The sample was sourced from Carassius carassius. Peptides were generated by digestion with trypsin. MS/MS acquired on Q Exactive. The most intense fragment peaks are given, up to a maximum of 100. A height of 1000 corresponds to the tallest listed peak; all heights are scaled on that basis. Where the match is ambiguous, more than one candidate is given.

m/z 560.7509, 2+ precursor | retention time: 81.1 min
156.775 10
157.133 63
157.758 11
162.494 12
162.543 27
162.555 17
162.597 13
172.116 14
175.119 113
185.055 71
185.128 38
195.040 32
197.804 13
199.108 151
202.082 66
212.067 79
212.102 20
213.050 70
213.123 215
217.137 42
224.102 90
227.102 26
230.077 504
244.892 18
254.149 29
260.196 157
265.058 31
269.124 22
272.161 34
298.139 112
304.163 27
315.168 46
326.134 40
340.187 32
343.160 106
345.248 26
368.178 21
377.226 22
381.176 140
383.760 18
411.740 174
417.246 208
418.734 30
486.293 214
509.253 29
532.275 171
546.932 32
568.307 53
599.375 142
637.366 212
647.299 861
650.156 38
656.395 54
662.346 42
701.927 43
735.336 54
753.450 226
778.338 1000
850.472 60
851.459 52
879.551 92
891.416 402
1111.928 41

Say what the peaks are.
y(1) +R	175.119
y(2) +E	304.163
y(3) +I	417.246
y(4) +D	532.275
y(5) +D	647.299
y(6) +M	778.338
y(7) +L	891.416
b(2) +DN	230.077
b(3) +L	343.160
b(2)-18	212.067
b(2)-17	213.050
b(3)-17	326.134
a(2)	202.082
a(3)	315.168

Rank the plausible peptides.
1. DNLMDDIER (99%)

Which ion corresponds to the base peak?
m/z 778.338: y(6), the last 6 residues (MDDIER), charge 1+.

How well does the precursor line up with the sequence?
The calculated m/z comes out at 560.7506, for an error of +0.5 ppm.

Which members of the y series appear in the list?
y1, y2, y3, y4, y5, y6 and y7.

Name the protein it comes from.
T-complex protein 1 subunit theta (LOC113095391, A0A6P6P7W7, Carassius auratus), residues 382 to 390 (not unique: other genes encoding it, 3).